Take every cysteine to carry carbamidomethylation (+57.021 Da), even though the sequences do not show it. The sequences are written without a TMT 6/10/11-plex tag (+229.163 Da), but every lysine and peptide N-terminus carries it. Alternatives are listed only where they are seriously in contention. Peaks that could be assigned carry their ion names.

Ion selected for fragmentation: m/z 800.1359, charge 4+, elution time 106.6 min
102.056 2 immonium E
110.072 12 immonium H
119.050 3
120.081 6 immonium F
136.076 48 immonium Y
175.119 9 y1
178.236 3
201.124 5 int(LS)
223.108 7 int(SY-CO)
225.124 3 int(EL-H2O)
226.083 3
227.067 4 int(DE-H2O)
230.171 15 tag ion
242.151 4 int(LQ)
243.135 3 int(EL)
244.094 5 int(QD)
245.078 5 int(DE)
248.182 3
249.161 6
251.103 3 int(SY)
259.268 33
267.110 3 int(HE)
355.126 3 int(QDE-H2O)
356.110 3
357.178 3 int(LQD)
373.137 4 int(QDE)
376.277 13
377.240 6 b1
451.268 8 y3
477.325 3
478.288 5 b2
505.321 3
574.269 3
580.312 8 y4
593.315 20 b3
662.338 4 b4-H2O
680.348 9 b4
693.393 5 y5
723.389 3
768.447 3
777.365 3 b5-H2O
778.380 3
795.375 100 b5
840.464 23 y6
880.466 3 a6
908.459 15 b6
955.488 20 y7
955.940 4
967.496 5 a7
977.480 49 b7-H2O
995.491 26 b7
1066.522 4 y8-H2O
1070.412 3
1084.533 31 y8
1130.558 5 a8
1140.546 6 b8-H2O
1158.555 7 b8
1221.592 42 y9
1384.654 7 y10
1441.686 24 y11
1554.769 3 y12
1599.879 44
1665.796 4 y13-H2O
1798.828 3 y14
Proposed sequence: FTDSDLSYLQDELGYHEDFIEYLR
Confidence in the match: 0.99
Modified residues: only the fixed ones | Matched intensity: 82% | Bonds covered: 20 of 23 | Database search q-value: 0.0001 | Protein's organism: Bacillus subtilis | Measured neutral mass: 3196.514 Da | Residues whose order the peaks leave open: L9-Q10, D11-E12, Y22-L23

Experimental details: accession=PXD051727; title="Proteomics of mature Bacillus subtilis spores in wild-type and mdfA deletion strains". The sample comes from Bacillus subtilis PY79. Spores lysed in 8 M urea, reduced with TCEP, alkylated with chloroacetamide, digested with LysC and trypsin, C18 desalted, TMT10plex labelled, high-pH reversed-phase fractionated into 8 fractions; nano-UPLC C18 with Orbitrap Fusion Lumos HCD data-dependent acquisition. Sample conditions: strain: PY79; material: mature spores; extract: high pH reversed-phase peptide fraction; fraction: 3. Digestion protease: trypsin.